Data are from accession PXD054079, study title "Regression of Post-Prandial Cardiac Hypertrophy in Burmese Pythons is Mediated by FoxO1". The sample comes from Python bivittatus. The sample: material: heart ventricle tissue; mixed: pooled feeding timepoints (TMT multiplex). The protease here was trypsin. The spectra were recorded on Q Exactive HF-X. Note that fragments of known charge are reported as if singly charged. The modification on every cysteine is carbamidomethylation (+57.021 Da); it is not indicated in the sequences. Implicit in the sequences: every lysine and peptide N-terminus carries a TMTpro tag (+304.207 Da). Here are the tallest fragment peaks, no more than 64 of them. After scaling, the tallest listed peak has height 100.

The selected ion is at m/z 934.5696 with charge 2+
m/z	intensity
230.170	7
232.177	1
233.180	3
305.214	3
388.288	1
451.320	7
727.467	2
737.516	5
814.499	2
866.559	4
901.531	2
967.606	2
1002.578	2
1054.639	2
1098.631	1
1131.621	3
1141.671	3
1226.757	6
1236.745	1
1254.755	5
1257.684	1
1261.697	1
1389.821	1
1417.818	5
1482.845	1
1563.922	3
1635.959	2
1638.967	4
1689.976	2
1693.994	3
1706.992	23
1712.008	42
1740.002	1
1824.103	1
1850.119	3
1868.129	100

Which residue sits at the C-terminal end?
That is lysine (K).

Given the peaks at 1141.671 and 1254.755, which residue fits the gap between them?
The gap equals 113.084 and corresponds to leucine or isoleucine (L/I), which has a residue mass of 113.084.

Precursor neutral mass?
It comes to 1867.125 Da, via (m/z − 1.00728) × 2.

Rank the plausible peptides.
KETSSLYK
How sure: high
Could also be: n/a

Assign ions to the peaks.
451.320 (y(1)); 727.467 (y(3)); 814.499 (y(4)); 901.531 (y(5)); 1002.578 (y(6)); 1131.621 (y(7)); 737.516 (b(1)); 866.559 (b(2)); 967.606 (b(3)); 1054.639 (b(4)); 1141.671 (b(5)); 1254.755 (b(6)); 1417.818 (b(7)); 1236.745 (b(6)-18); 1226.757 (a(6)); 1389.821 (a(7)); 1868.129 (precursor); 305.214 (whole tag)